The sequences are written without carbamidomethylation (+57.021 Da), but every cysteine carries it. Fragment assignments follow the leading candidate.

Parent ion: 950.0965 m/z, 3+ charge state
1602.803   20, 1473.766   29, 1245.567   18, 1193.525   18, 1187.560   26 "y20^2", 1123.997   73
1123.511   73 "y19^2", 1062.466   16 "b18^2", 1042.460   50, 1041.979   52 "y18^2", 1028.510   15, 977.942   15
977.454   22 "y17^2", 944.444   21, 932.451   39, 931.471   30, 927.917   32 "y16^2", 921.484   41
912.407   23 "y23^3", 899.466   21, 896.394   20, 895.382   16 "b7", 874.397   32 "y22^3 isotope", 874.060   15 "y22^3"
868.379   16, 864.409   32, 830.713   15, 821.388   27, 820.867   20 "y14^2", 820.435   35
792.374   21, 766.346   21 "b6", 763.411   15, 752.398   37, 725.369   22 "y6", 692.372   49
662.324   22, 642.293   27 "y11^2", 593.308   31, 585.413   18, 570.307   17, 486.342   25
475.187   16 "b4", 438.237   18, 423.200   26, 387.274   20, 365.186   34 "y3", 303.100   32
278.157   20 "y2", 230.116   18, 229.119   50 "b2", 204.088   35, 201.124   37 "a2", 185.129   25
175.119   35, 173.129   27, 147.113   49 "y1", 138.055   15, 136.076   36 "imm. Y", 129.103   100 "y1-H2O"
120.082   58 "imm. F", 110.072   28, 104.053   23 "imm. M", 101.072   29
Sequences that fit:
  IDMDKYEVVDIEDGRDDDFNVSMK: confident, 99%
Chemical formula: C120H186N30O46S2 | Calculated mass: 2847.2579 Da | Share of listed intensity explained: 43% | From protein: Rho guanine nucleotide exchange factor 9 (ARHGEF9, O43307) | Taxon: Homo sapiens | Residues whose order the peaks leave open: M3-D4, V9-D10, I11-D13, G14-D18, F19-V21

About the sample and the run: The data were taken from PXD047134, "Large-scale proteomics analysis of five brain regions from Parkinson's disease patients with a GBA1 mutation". The material is from Homo sapiens. Sample details: material: brain tissue; clinical group: idiopathic Parkinson's disease. Digestion of the proteins employed trypsin. The mass spectrometer used was Q Exactive HF, with HCD as the fragmentation method.